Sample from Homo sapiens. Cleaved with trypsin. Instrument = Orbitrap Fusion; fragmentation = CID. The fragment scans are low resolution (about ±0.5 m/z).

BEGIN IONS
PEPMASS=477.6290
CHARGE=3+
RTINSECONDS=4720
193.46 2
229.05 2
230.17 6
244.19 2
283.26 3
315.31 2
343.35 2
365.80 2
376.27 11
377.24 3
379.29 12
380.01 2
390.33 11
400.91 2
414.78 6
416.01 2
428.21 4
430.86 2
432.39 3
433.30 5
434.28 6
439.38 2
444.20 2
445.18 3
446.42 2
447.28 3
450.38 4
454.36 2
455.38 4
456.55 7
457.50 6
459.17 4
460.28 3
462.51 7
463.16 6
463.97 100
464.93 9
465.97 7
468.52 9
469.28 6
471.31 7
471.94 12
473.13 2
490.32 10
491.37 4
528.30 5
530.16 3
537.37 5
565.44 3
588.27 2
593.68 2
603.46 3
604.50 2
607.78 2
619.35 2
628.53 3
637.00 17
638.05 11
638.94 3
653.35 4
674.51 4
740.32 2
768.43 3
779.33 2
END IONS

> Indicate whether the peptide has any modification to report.
Yes (a TMT 6/10/11-plex tag on the N-terminus and a TMT 6/10/11-plex tag on K8).

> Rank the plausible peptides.
[TMT6plex]-RELEALNK[TMT6plex] (0.99)

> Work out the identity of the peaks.
y1 376.27, y1 isotope 377.24, b4^2+ 379.29, y2 490.32, y2 isotope 491.37, y3 603.46, b3 628.53, y4 674.51

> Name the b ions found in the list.
b3 and b4.

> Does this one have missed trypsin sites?
Cleavage did not occur after R1; the total is 1.

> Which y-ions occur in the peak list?
y1, y2, y3 and y4.

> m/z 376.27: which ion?
m/z 376.27, ion y1, the last residue (K), charge 1+.